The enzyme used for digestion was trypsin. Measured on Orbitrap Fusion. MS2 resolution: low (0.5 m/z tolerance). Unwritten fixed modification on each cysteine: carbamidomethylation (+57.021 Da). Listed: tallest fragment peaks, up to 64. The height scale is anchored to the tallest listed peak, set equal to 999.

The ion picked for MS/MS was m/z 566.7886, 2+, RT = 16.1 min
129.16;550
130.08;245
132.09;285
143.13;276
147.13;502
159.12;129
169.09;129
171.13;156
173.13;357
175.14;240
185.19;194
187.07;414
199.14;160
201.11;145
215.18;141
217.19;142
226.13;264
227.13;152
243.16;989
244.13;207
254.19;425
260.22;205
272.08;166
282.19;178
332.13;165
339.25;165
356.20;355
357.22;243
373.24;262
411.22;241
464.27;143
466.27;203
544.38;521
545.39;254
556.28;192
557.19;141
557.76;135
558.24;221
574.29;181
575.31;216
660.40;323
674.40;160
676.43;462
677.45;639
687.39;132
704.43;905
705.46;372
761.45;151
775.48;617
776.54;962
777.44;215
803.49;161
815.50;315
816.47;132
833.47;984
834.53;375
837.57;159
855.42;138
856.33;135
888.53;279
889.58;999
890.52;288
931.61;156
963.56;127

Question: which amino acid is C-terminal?
Lysine [K].

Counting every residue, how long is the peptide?
10 residues in total.

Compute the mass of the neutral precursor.
1131.563 Da, calculated as (m/z − 1.00728) × 2.

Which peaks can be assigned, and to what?
y1 +K	147.13
y2 +I	260.22
y3 +I	373.24
y5 +GN	544.38
y6 +C	704.43
y7 +E	833.47
b2 +EG	187.07
y1-H2O	129.16
y6-NH3	687.39
b2-H2O	169.09
b3-H2O	282.19
b4-H2O	411.22
b8-H2O	855.42
a2	159.12
p-H2O 2+	557.76
y5 13C	545.39
y6 13C	705.46
y7 13C	834.53

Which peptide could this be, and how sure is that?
{"EGIECGNIIK": "near certain, 99%"}